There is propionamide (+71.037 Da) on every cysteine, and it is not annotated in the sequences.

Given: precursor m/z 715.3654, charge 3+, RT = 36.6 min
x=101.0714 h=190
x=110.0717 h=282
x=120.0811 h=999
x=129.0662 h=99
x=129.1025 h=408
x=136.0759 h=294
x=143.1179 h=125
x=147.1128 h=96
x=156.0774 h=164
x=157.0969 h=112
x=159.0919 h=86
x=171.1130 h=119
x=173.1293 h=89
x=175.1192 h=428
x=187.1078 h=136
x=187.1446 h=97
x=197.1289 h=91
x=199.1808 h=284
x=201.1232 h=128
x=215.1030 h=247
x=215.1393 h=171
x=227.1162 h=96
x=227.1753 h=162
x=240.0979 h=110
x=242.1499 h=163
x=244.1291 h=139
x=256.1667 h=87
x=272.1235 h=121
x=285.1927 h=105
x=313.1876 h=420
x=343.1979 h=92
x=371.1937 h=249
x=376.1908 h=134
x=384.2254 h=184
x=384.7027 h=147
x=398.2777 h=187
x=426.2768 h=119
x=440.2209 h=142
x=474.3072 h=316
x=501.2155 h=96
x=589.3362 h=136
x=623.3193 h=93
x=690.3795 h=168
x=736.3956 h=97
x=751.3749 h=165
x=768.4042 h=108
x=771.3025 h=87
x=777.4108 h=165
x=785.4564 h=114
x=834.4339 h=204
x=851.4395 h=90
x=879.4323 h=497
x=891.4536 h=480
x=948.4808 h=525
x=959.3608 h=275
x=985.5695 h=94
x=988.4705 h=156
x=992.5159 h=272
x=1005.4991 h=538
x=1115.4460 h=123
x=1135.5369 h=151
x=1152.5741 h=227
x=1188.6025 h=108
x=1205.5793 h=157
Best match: GLLHSDQQLFNGGSTDSIVR
Confidence: secure
Modified residues: none; Elemental formula: C91H146N28O32; Share of listed intensity explained: 54%; Cleavages seen: 13 of 19; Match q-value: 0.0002; Observed mass: 2143.074 Da
Labelled peaks:
101.07 Imm-Q
110.07 Imm-H
120.08 Imm-F
143.12 a2
171.11 b2
173.13 internal SI-CO
175.12 y1
199.18 internal LL-CO
201.12 internal SI
227.18 internal LL
242.15 internal QL
376.19 b7++
440.22 b8++
474.31 y4
589.34 y5
623.32 b6
690.38 y6
751.37 b7
777.41 y7
834.43 y8
851.44 a8
879.43 b8
891.45 y9
988.47 y10-NH3
992.52 b9
1005.50 y10
1135.54 y11-NH3
1152.57 y11

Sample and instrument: The proteins were cleaved with trypsin. Data acquired on Q Exactive.